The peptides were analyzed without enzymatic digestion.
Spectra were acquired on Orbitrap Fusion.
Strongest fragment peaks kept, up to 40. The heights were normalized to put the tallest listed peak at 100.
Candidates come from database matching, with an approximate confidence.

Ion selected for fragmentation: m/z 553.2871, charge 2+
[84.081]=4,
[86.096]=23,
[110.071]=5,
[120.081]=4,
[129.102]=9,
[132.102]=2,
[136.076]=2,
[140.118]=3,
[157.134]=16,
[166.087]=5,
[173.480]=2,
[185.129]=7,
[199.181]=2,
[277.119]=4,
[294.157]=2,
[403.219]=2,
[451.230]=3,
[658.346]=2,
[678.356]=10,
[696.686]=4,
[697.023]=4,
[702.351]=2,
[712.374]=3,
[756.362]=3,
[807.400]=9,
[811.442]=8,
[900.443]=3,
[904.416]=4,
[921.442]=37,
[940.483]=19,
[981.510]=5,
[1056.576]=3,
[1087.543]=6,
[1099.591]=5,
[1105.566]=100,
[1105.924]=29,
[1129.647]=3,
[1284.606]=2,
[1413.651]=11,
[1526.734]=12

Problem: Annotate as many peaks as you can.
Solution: 1105.566 is precursor, 921.442 is y7, 86.096 is imm. L/I, 940.483 is b8, 157.134 is a2, 678.356 is y5, 807.400 is y6, 811.442 is b7, 185.129 is b2, 166.087 is y1, 904.416 is y7-NH3, 120.081 is imm. F, 277.119 is y2-H2O, 712.374 is b6

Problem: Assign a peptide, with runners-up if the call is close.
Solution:
1. ALNEQRVEF	confident

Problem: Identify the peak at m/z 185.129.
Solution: At m/z 185.129: b2, corresponding to the first 2 residues (AL), charge 1+.

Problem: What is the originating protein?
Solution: Nuclear mitotic apparatus protein 1 (NUMA1, Q14980), residues 1037 to 1045.

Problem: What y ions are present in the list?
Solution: y1, y5, y6 and y7.